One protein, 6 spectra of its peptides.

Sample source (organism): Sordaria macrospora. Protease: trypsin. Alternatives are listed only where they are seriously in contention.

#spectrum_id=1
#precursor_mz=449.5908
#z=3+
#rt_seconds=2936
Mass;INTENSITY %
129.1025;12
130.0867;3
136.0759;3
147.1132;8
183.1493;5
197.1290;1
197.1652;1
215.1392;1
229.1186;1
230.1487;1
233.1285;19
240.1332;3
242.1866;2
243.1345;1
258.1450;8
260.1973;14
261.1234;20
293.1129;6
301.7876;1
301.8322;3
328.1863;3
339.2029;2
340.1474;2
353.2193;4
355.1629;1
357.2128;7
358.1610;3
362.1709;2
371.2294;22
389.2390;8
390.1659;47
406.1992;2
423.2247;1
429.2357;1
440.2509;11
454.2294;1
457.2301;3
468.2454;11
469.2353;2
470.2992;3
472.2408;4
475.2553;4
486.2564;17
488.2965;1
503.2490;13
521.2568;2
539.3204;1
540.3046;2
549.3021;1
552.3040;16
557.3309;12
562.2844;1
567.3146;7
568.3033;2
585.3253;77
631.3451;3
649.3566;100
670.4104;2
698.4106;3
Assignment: KELDVIPYELK [secure, 99%]
Assigned peaks:
- y1-H2O, 129.1025
- y1-NH3, 130.0867
- Imm-Y, 136.0759
- y1, 147.1132
- EL-CO internal, 215.1392
- LD internal, 229.1186
- a2, 230.1487
- PY-CO internal, 233.1285
- b2-H2O, 240.1332
- y2-H2O, 242.1866
- EL internal, 243.1345
- b2, 258.1450
- y2, 260.1973
- PY internal, 261.1234
- YE internal, 293.1129
- LDV internal, 328.1863
- b3-H2O, 353.2193
- ELD internal, 358.1610
- b3, 371.2294
- y3, 389.2390
- PYE internal, 390.1659
- YEL internal, 406.1992
- ELDV internal, 457.2301
- b4-H2O, 468.2454
- b4-NH3, 469.2353
- b4, 486.2564
- IPYE internal, 503.2490
- y4, 552.3040
- a5, 557.3309
- b5-H2O, 567.3146
- b5-NH3, 568.3033
- b5, 585.3253
- y5-H2O, 631.3451
- y5, 649.3566
- a6, 670.4104
- b6, 698.4106

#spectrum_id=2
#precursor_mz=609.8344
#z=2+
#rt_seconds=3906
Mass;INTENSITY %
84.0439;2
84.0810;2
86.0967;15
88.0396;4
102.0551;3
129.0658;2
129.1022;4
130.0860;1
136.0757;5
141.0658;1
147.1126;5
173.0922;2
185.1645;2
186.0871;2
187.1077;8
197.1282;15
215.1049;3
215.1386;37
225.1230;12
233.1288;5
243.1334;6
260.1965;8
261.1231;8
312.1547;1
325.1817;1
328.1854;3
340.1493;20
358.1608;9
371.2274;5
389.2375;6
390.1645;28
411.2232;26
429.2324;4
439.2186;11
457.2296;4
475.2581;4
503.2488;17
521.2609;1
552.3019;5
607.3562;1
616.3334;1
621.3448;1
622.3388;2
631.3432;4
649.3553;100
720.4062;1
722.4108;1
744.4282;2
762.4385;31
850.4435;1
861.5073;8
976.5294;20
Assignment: ELDVIPYELK [secure, 99%]
Assigned peaks:
- Imm-E-H2O, 84.0439
- Imm-K-NH3, 84.0810
- Imm-L/I, 86.0967
- Imm-D, 88.0396
- a1, 102.0551
- y1-H2O, 129.1022
- y1-NH3, 130.0860
- Imm-Y, 136.0757
- y1, 147.1126
- a2, 215.1386
- b2-H2O, 225.1230
- PY-CO internal, 233.1288
- b2, 243.1334
- y2, 260.1965
- PY internal, 261.1231
- y5++, 325.1817
- LDV internal, 328.1854
- b3-H2O, 340.1493
- b3, 358.1608
- y3-H2O, 371.2274
- y3, 389.2375
- PYE internal, 390.1645
- a4, 429.2324
- b4-H2O, 439.2186
- b4, 457.2296
- IPYE internal, 503.2488
- y4, 552.3019
- y5-H2O, 631.3432
- y5, 649.3553
- y6-H2O, 744.4282
- y6, 762.4385
- y7, 861.5073
- y8, 976.5294

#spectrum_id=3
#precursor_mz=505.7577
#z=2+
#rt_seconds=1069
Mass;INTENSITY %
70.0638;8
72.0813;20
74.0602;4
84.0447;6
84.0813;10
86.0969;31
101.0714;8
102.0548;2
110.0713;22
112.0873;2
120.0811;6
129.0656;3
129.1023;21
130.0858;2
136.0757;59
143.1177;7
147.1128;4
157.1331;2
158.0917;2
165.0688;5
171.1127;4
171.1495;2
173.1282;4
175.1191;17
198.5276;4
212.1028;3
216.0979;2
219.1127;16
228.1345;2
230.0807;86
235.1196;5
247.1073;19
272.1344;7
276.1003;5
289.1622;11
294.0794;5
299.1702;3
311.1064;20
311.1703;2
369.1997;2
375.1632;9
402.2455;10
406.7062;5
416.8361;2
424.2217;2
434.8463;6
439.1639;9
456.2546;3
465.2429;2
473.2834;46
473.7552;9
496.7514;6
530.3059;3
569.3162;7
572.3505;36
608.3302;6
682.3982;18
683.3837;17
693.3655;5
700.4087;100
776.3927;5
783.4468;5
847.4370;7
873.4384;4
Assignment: YM(ox)QVAINR [secure, 99%]
Assigned peaks:
- Imm-V, 72.0813
- Imm-Q-NH3, 84.0447
- Imm-L/I, 86.0969
- Imm-Q, 101.0714
- Imm-R-NH3, 112.0873
- Imm-Y, 136.0757
- VA-CO internal, 143.1177
- y1-NH3, 158.0917
- VA internal, 171.1127
- y1, 175.1191
- QV internal, 228.1345
- b2-CH4SO, 247.1073
- y2-NH3, 272.1344
- M(ox)Q internal, 276.1003
- y2, 289.1622
- QVA internal, 299.1702
- b2, 311.1064
- b3-CH4SO, 375.1632
- y3, 402.2455
- y7++, 424.2217
- b3, 439.1639
- y4-NH3, 456.2546
- y4, 473.2834
- parent-CH4SO++, 473.7552
- parent-H2O++, 496.7514
- y5, 572.3505
- y6-NH3, 683.3837
- y6, 700.4087
- y7-CH4SO, 783.4468
- y7, 847.4370

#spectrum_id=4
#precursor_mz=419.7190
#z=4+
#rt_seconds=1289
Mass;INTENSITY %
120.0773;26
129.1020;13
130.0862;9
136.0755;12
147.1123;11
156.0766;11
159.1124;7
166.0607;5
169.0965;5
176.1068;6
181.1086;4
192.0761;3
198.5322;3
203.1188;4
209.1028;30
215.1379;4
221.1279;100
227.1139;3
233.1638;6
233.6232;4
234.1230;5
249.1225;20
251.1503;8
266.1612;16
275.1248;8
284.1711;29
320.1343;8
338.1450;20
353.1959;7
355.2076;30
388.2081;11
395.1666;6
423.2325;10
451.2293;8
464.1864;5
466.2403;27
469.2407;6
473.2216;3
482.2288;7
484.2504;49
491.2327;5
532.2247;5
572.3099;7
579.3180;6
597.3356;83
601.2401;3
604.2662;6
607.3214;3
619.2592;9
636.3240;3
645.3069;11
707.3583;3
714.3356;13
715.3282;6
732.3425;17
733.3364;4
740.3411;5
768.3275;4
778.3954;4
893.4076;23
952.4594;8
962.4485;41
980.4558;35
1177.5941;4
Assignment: TFIHHAADSVLEAHK [secure, 99%]
Assigned peaks:
- y1-H2O, 129.1020
- y1-NH3, 130.0862
- y1, 147.1123
- HA-CO internal, 181.1086
- HA internal, 209.1028
- a2, 221.1279
- y4-H2O++, 233.6232
- b2, 249.1225
- IH internal, 251.1503
- y2-H2O, 266.1612
- HH internal, 275.1248
- y2, 284.1711
- EAH-H2O internal, 320.1343
- EAH internal, 338.1450
- y3, 355.2076
- IHH internal, 388.2081
- HAAD internal, 395.1666
- LEAH internal, 451.2293
- y4-H2O, 466.2403
- y4, 484.2504
- y5-H2O, 579.3180
- y5, 597.3356
- b5, 636.3240
- b6, 707.3583
- b7, 778.3954
- a9, 952.4594
- b9-H2O, 962.4485
- b9, 980.4558
- y11, 1177.5941

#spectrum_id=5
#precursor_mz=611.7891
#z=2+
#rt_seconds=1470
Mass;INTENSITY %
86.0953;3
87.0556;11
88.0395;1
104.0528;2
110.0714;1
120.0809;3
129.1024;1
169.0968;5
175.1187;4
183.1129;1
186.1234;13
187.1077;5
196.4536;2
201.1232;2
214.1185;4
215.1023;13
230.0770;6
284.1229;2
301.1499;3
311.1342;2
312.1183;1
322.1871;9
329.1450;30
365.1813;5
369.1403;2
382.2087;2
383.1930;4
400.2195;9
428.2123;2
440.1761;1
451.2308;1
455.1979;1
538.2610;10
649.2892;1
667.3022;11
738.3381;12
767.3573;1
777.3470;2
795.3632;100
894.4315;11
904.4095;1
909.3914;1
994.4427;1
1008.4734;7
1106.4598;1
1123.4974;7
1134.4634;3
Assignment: VDNVGAESEFR [secure, 99%]
Assigned peaks:
- Imm-N, 87.0556
- Imm-D, 88.0395
- Imm-F, 120.0809
- y1, 175.1187
- NV-CO internal, 186.1234
- a2, 187.1077
- NV internal, 214.1185
- b2, 215.1023
- DN internal, 230.0770
- a3, 301.1499
- b3-H2O, 311.1342
- b3-NH3, 312.1183
- y2, 322.1871
- b3, 329.1450
- a4, 400.2195
- b4, 428.2123
- y3, 451.2308
- y4, 538.2610
- y5-H2O, 649.2892
- y5, 667.3022
- y6, 738.3381
- y7-H2O, 777.3470
- y7, 795.3632
- y8, 894.4315
- y9, 1008.4734
- y10, 1123.4974

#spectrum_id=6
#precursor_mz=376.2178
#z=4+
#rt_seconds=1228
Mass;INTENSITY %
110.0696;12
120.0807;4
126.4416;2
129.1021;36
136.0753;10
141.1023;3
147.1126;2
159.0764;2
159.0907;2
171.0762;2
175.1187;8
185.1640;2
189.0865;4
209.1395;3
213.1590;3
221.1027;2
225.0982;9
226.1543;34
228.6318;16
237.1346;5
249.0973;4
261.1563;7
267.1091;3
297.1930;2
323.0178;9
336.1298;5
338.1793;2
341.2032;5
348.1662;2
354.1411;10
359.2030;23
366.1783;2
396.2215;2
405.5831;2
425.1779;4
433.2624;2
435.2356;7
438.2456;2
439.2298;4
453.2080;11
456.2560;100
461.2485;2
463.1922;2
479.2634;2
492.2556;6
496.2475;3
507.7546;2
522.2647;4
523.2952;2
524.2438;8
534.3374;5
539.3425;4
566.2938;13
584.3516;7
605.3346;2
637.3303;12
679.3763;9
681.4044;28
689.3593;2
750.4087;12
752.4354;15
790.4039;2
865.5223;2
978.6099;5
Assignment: ASEHVLIAPKPPSR [secure, 99%]
Assigned peaks:
- Imm-H, 110.0696
- b2, 159.0764
- y1, 175.1187
- VL-CO internal, 185.1640
- HV-CO internal, 209.1395
- VL internal, 213.1590
- PK internal, 226.1543
- y4++, 228.6318
- HV internal, 237.1346
- EH-H2O internal, 249.0973
- EH internal, 267.1091
- APK internal, 297.1930
- SEH-H2O internal, 336.1298
- y6++, 341.2032
- EHV-H2O internal, 348.1662
- SEH internal, 354.1411
- y3, 359.2030
- EHV internal, 366.1783
- y11+++, 405.5831
- b4, 425.1779
- y8++, 433.2624
- y4-H2O, 438.2456
- y4-NH3, 439.2298
- SEHV internal, 453.2080
- y4, 456.2560
- EHVL internal, 479.2634
- a5, 496.2475
- b5, 524.2438
- y10++, 539.3425
- y5, 584.3516
- b6, 637.3303
- y6, 681.4044
- b7, 750.4087
- y7, 752.4354
- y8, 865.5223
- y9, 978.6099

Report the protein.
tRNA (guanine(37)-N1)-methyltransferase (TRM5, A0A8S8ZZ40).

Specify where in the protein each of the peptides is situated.
KELDVIPYELK (69-79), ELDVIPYELK (70-79), VDNVGAESEFR (147-157), YMQVAINR (244-251), TFIHHAADSVLEAHK (267-281), ASEHVLIAPKPPSR (282-295).

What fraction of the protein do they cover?
59 of 423 amino acid residues (14%).